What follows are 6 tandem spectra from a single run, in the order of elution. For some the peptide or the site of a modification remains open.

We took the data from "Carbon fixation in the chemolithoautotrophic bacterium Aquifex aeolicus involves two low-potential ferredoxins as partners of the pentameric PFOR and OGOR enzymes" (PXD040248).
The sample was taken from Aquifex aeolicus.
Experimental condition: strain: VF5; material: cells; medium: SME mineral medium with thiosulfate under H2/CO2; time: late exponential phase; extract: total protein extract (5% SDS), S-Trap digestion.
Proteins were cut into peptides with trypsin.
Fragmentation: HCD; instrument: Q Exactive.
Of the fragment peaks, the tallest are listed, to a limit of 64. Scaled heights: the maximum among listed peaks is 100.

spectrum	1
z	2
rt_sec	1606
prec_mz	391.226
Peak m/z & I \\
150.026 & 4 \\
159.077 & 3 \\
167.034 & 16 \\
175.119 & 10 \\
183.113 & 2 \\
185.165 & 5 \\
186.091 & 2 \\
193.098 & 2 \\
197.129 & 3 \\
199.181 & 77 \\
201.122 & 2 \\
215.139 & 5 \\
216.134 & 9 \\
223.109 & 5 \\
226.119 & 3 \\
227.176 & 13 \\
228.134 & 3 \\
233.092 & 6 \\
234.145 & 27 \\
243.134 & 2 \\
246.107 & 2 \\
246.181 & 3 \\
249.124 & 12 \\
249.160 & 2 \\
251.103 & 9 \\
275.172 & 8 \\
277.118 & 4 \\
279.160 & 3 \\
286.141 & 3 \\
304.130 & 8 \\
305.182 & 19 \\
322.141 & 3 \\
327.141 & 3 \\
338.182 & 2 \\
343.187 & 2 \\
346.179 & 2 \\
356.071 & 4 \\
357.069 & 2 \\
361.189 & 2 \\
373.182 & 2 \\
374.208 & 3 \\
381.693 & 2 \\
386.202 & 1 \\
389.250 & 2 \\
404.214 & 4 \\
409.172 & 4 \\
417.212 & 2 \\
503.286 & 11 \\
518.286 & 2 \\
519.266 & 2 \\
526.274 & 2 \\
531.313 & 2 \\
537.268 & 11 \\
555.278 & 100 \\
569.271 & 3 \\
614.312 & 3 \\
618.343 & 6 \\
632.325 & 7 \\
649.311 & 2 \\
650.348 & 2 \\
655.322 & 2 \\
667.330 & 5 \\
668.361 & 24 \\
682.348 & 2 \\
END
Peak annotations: 234.145 y2 +SK, 305.182 y3 +A, 555.278 y5 +YS, 668.361 y6 +I, 227.176 b2 +LI, 216.134 y2-H2O, 374.208 y4-H2O, 537.268 y5-H2O, 650.348 y6-H2O, 199.181 a2, 159.077 int(SA), 223.109 int(YS-CO), 233.092 int(YS-H2O), 246.107 int(SAS), 251.103 int(YS), 304.130 int(YSA-H2O), 322.141 int(YSA), 409.172 int(YSAS)
Peptide call: LIYSASK, very weak, 30%

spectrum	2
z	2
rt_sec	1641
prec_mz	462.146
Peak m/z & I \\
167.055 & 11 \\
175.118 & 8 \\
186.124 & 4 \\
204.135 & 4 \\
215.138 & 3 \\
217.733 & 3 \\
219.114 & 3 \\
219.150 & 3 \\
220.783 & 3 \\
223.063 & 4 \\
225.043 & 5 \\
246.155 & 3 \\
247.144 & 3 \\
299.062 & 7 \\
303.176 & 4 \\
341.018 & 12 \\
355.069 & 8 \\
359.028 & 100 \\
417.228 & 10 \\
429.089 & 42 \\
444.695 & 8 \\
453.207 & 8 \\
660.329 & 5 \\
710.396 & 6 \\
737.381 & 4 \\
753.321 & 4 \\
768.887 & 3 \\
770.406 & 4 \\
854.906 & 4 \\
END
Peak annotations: none
Peptide call: no confident match

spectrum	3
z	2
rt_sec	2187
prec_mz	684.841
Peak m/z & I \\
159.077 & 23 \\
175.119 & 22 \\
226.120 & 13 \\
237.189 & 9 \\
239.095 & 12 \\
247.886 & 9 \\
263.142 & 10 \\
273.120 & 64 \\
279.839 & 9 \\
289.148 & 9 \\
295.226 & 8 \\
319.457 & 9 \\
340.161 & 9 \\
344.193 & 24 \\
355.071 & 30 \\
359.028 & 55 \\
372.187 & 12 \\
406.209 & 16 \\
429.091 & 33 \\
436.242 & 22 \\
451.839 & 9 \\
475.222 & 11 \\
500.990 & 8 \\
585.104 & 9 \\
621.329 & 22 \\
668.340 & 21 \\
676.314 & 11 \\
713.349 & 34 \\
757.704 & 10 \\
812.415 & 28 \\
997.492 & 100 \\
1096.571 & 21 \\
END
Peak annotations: none
Peptide call: unknown

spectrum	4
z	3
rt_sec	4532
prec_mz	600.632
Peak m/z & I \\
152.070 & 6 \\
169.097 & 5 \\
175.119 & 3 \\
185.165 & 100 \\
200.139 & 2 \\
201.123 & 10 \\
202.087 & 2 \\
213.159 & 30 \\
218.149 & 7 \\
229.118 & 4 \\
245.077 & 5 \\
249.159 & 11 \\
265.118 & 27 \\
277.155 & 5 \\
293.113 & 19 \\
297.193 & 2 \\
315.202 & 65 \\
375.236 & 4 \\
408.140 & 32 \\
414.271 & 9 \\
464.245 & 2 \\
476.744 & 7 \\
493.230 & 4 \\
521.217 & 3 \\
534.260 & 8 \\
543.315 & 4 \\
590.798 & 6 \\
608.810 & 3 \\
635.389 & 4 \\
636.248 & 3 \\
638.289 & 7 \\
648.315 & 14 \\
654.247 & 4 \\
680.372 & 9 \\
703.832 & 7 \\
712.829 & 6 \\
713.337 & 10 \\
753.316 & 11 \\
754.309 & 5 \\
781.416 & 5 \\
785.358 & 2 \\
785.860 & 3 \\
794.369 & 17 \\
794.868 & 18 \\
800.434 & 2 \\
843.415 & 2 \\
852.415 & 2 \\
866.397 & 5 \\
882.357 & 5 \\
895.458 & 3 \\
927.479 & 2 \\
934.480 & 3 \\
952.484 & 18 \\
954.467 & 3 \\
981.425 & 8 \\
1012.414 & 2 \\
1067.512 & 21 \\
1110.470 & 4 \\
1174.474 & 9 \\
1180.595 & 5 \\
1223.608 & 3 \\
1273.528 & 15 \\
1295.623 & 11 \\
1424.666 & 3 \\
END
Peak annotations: none
Peptide call: none found

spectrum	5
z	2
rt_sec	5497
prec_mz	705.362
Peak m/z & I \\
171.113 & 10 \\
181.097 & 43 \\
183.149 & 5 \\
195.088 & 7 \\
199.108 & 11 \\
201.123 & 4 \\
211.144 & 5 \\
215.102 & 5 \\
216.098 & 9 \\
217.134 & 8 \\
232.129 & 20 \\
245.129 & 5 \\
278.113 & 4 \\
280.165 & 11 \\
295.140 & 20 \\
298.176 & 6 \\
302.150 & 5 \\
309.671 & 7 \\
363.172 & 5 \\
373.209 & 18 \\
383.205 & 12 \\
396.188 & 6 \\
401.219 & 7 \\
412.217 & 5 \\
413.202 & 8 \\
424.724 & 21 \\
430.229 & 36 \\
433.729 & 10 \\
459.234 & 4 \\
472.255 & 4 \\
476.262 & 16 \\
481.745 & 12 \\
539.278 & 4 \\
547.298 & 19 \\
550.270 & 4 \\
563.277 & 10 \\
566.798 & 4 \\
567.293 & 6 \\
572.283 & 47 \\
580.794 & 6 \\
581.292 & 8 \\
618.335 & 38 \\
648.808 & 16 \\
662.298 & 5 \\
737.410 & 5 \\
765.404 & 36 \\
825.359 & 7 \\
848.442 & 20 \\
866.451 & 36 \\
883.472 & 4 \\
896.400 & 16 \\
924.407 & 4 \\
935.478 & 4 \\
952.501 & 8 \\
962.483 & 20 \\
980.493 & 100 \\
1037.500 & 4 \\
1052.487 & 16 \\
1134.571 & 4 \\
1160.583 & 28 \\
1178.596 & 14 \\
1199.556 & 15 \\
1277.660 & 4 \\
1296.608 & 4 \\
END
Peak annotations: none
Peptide call: no confident match

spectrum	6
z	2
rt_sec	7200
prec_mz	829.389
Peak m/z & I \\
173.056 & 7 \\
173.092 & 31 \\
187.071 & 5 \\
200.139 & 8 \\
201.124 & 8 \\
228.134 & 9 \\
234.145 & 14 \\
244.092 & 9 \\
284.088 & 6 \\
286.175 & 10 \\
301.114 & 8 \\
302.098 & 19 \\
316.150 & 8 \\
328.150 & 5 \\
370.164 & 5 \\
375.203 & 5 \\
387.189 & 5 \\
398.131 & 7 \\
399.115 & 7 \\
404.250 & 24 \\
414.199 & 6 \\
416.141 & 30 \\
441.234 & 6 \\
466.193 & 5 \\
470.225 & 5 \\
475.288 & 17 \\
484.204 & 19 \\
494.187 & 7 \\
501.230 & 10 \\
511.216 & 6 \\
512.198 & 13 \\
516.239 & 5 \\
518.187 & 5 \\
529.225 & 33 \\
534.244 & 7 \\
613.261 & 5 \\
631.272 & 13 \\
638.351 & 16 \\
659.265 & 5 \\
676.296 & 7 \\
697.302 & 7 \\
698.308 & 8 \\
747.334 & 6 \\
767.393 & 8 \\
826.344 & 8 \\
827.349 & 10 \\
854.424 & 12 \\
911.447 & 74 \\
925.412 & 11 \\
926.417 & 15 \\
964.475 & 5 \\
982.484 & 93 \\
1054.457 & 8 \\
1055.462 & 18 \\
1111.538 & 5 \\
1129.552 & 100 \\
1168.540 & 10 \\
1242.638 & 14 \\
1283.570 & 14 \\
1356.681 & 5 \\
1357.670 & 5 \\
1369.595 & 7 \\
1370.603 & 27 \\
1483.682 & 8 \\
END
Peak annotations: none
Peptide call: unknown
Some peaks fit a peptide that may have been co-isolated: TALSDLEVEYEEEK (2+, m/z 827.89): 173.092 b2, 286.175 b3, 534.244 y4, 697.302 y5, 826.344 y6, 925.412 y7, 1054.457 y8, 1369.595 y11